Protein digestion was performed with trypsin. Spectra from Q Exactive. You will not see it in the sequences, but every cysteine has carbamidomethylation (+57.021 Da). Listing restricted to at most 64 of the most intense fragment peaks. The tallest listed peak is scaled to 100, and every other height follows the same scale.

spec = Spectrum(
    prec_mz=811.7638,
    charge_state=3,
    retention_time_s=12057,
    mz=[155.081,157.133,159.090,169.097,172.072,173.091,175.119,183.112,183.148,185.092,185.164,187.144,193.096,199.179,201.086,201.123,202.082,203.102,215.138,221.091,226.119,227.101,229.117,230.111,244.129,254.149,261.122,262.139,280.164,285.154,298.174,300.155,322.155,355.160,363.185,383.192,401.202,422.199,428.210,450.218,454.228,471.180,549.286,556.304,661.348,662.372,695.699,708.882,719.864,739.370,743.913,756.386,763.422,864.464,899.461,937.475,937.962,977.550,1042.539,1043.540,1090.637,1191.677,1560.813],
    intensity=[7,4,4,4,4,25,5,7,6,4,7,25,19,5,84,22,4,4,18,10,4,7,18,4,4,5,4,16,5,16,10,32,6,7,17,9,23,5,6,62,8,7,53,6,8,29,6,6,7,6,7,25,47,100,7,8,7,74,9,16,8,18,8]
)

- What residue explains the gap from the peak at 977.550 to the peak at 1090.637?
  The gap is 113.087, which matches leucine or isoleucine (L/I), residue mass 113.084.

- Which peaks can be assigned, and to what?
  * 262.139 = y2 +DK
* 363.185 = y3 +T
* 450.218 = y4 +S
* 549.286 = y5 +V
* 662.372 = y6 +L
* 763.422 = y7 +T
* 864.464 = y8 +T
* 977.550 = y9 +L
* 1090.637 = y10 +L
* 1191.677 = y11 +T
* 201.086 = b2 +AE
* 300.155 = b3 +V
* 401.202 = b4 +T
* 756.386 = b8
* 244.129 = y2-H2O
* 1560.813 = y15-H2O
* 383.192 = b4-H2O
* 454.228 = b5-H2O
* 173.091 = a2
* 172.072 = int(GN)
* 183.112 = int(VT-H2O)
* 185.092 = int(TT-H2O)
* 187.144 = int(TL-CO)
* 201.123 = int(VT)
* 202.082 = int(NS)
* 203.102 = int(TT)
* 215.138 = int(TL)
* 229.117 = int(EV)
* 230.111 = int(TAG)
* 285.154 = int(GNL)

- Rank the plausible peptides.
  AEVTAGNLVNSGETLLTTLVSTDK
Conf.: 99%
Other possibilities: none